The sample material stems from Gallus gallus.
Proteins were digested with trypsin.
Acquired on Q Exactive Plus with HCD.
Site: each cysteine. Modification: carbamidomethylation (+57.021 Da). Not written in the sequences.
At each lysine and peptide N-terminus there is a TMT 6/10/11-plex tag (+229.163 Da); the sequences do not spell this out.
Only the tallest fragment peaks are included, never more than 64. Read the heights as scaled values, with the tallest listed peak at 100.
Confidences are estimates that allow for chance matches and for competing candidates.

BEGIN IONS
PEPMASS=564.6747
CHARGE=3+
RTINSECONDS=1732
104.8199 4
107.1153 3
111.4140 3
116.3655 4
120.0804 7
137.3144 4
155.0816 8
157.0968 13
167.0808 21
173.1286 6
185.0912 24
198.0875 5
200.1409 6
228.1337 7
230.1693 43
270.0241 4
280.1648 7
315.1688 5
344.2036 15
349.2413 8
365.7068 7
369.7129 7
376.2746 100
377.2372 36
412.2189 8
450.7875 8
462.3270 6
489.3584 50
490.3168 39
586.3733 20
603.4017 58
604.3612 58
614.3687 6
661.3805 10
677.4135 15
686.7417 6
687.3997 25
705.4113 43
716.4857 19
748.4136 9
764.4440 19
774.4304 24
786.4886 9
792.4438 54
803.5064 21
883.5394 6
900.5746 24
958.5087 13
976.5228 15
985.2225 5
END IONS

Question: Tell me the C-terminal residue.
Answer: Lysine, i.e. K.

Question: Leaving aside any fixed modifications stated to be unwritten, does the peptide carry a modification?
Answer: None.

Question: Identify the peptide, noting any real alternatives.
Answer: FLNTSPSLNLK
Probability: 0.99
Alternatives: none close

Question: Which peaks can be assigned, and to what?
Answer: y1 (376.2746), y3 (603.4017), b3 (604.3612), b5 (792.4438), y2 (489.3584), b4 (705.4113), cleaved tag (230.1693), b2 (490.3168), b1 (377.2372), b4-H2O (687.3997), internal SP (185.0912), b5-H2O (774.4304), y6 (900.5746), internal SP-H2O (167.0808), y3-NH3 (586.3733), a5 (764.4440), y4 (716.4857), a4 (677.4135), b7 (976.5228), b7-H2O (958.5087), internal SP-CO (157.0968), y5-NH3 (786.4886), internal PSLN (412.2189), y6 2+ (450.7875), a1 (349.2413), internal LN (228.1337), imm F (120.0804), a2 (462.3270), internal LN-CO (200.1409), y6-NH3 (883.5394)

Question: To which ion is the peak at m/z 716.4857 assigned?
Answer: The annotation at m/z 716.4857 is y4, which stands for the last 4 residues (LNLK), charge 1+.

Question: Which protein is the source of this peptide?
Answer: Poly [ADP-ribose] polymerase (A0A8V0ZUP5), residues 1724 to 1734.

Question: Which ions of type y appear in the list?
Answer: y1, y2, y3, y4 and y6.